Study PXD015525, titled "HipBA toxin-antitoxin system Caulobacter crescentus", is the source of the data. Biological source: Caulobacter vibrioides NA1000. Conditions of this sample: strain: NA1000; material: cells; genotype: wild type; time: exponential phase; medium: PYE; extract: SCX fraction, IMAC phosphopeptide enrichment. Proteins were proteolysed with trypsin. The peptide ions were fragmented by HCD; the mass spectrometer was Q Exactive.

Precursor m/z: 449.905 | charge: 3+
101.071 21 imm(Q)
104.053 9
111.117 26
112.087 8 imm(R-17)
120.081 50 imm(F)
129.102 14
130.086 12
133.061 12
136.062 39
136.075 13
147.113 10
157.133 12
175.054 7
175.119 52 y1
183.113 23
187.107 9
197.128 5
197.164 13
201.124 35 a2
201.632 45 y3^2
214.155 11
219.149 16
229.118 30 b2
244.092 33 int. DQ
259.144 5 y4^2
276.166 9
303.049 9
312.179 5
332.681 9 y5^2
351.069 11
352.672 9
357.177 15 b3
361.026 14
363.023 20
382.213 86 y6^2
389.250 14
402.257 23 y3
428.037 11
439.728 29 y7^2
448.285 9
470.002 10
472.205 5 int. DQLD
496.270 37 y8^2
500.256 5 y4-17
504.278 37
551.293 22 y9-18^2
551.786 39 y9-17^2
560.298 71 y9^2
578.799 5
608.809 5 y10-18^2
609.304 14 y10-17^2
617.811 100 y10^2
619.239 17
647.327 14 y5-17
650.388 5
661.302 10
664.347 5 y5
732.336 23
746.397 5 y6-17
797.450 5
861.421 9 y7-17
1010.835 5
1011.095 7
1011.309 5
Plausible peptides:
#1 IDQLDVFDARR (confidence 0.99)
Explained intensity: 62% | Bond coverage: 9 of 10 | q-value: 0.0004 | From protein: Signal recognition particle protein (srp, A0A0H3CCF4) | Measured neutral mass: 1346.693 Da